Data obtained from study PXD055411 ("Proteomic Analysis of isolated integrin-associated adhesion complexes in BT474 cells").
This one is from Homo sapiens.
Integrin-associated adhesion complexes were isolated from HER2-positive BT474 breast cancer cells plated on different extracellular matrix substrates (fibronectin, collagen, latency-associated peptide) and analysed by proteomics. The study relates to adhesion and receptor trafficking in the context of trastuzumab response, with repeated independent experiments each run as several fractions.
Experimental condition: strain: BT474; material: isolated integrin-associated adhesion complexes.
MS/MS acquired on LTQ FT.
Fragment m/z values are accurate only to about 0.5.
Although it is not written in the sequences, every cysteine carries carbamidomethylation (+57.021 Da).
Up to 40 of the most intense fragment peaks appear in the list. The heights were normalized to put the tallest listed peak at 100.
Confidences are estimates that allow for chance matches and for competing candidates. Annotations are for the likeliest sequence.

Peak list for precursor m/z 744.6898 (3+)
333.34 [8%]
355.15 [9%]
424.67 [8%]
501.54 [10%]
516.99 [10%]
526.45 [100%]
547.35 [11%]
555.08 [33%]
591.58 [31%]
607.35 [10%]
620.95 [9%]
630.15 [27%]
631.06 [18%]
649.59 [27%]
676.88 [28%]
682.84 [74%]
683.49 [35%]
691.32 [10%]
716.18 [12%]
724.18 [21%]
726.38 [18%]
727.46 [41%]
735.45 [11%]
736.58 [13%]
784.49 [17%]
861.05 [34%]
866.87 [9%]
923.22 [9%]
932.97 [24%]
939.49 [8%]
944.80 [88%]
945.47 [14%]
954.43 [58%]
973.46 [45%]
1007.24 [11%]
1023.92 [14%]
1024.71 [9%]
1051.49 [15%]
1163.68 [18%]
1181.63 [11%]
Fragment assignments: nothing assigned
Best match: no peptide assigned
Observed mass: 2231.048 Da